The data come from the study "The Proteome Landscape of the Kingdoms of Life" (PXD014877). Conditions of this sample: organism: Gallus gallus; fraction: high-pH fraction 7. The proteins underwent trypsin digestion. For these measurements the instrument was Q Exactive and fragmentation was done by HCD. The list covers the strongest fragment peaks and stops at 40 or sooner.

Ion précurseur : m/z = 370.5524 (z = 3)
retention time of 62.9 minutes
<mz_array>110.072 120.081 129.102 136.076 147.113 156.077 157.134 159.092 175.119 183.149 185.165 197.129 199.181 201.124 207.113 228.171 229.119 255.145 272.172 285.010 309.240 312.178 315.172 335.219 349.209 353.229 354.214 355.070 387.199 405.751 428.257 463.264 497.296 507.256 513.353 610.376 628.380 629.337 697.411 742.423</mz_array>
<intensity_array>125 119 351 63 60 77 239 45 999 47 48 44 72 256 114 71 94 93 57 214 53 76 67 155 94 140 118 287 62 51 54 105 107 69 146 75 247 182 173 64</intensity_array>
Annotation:
H immonium 110.072
a_2+ 157.134
y_1+ 175.119
y_2+ 312.178
y_5++ 349.209
y_6++ 405.751
y_7++ 463.264
y_3+ 497.296
y_4+ 610.376
y_5+ 697.411
Hits:
* ALDLSLK[+57.0215]HR | 0.90
Modifications: carbamidomethylation on K7
Backbone bonds with an ion: 7 of 8
Order not fixed by the main ion series: A1-L2